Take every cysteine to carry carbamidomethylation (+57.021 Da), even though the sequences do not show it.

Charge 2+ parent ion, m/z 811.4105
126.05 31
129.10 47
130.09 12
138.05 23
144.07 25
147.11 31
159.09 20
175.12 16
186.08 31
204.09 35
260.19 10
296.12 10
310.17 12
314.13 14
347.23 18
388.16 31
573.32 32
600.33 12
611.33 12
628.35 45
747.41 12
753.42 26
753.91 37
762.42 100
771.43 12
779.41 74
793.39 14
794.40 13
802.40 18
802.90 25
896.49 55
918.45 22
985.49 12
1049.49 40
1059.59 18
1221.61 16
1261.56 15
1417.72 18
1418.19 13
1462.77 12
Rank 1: M(+15.99)PRPPPPEMPESLK, probable
Mods: oxidation on M1 | Theoretical neutral mass: 1620.8004 Da | Share of listed intensity explained: 42% | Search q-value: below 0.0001 | Measured neutral mass: 1620.806 Da
Annotated peaks: 129.10 = y1-H2O, 130.09 = y1-NH3, 147.11 = y1, 260.19 = y2, 296.12 = int(PES-H2O), 314.13 = int(PES), 347.23 = y3, 573.32 = y5, 628.35 = b6-CH4SO, 779.41 = prec-CH4SO^2, 802.40 = prec-H2O^2, 802.90 = prec-NH3^2, 918.45 = b8, 985.49 = b9-CH4SO, 1049.49 = b9, 1221.61 = y11

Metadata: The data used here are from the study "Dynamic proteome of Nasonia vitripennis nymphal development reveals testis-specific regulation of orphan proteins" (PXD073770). Sampled organism(s): Nasonia vitripennis. Proteolytic enzyme: trypsin. The mass spectrometer used for acquisition was Q Exactive HF.